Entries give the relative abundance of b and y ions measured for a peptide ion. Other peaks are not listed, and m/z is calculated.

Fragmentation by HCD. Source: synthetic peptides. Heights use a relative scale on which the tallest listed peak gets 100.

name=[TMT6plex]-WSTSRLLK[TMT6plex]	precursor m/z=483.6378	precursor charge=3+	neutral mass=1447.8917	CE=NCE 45
|m/z|int|assignment|
|---|---|---|
|376.276|100|y1|
|379.776|2|y4(2+)|
|416.250|29|b1|
|424.235|13|b5(2+)|
|480.777|3|b6(2+)|
|489.360|53|y2|
|503.282|31|b2|
|517.332|8|y7(2+)|
|602.444|22|y3|
|604.329|18|b3|
|691.361|14|b4|
|1033.657|4|y7|

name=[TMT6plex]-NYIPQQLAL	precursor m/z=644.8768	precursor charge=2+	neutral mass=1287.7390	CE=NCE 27
|m/z|int|assignment|
|---|---|---|
|132.102|1|y1|
|203.139|4|y2|
|316.223|2|y3|
|444.282|2|y4|
|507.276|5|b2|
|620.361|100|b3|
|669.393|10|y6|
|717.413|1|b4|
|845.472|15|b5|
|945.540|1|y8|
|973.530|20|b6|
|1086.615|3|b7|

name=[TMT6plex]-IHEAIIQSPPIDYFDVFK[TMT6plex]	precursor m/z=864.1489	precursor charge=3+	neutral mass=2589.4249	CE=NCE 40
|m/z|int|assignment|
|---|---|---|
|240.660|8|b2(2+)|
|305.182|41|b3(2+)|
|340.700|84|b4(2+)|
|343.254|27|b1|
|376.276|43|y1|
|397.242|23|b5(2+)|
|453.784|4|b6(2+)|
|480.313|28|b2|
|517.813|2|b7(2+)|
|523.344|48|y2|
|609.356|49|b3|
|622.413|34|y3|
|680.393|100|b4|
|735.398|8|y10(2+)|
|737.440|27|y4|
|793.477|64|b5|
|884.508|18|y5|
|906.561|25|b6|
|1034.620|10|b7|
|1047.571|12|y6|
|1121.652|3|b8|
|1162.598|11|y7|
|1275.682|3|y8|
|1372.735|5|y9|
|1469.788|3|y10|

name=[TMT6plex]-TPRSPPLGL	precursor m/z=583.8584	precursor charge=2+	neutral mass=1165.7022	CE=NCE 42
|m/z|int|assignment|
|---|---|---|
|132.102|11|y1|
|189.123|12|y2|
|302.207|2|y3|
|331.218|49|b1|
|336.206|8|b4(2+)|
|370.227|6|y7(2+)|
|384.732|6|b5(2+)|
|399.260|21|y4|
|433.258|27|b6(2+)|
|489.800|10|b7(2+)|
|496.313|70|y5|
|518.311|7|b8(2+)|
|583.345|6|y6|
|584.372|100|b3|
|671.404|4|b4|
|836.499|32|y8|

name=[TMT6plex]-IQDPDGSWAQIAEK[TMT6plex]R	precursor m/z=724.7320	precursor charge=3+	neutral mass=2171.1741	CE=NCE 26
|m/z|int|assignment|
|---|---|---|
|266.692|15|y2(2+)|
|343.254|8|b1|
|586.340|54|b3|
|687.888|46|y10(2+)|
|793.928|100|y12(2+)|
|798.419|15|b5|
|915.471|8|y14(2+)|

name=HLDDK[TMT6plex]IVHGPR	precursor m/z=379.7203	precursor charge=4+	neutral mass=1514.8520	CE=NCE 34
|m/z|int|assignment|
|---|---|---|
|175.119|23|y1|
|233.630|31|y4(2+)|
|251.150|26|b2|
|272.172|9|y2|
|283.164|2|y5(2+)|
|329.193|60|y3|
|345.892|3|y7(3+)|
|366.177|9|b3|
|384.235|3|y8(3+)|
|419.735|100|b5(2+)|
|422.577|4|y9(3+)|
|460.272|5|y10(3+)|
|466.252|69|y4|
|476.277|49|b6(2+)|
|481.204|11|b4|
|518.335|3|y7(2+)|
|525.811|18|b7(2+)|
|565.320|13|y5|
|575.848|2|y8(2+)|
|633.362|4|y9(2+)|
|678.405|2|y6|

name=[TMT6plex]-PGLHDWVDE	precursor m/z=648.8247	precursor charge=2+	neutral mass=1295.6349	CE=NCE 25
|m/z|int|assignment|
|---|---|---|
|375.211|50|b5(2+)|
|468.250|100|b6(2+)|
|517.785|70|b7(2+)|
|575.298|70|b8(2+)|
|634.387|20|b4|
|749.414|20|b5|

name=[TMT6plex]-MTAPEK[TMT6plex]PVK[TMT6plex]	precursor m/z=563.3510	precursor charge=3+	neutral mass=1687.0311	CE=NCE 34
|m/z|int|assignment|
|---|---|---|
|361.211|28|b1|
|376.276|27|y1|
|462.258|22|b2|
|465.331|69|y4(2+)|
|475.344|10|y2|
|529.852|5|y5(2+)|
|533.295|48|b3|
|558.828|98|b6(2+)|
|572.397|78|y3|
|578.379|100|y6(2+)|
|607.354|5|b7(2+)|
|613.897|29|y7(2+)|
|656.889|22|b8(2+)|
|664.421|57|y8(2+)|
|759.391|31|b5|
|1155.750|6|y6|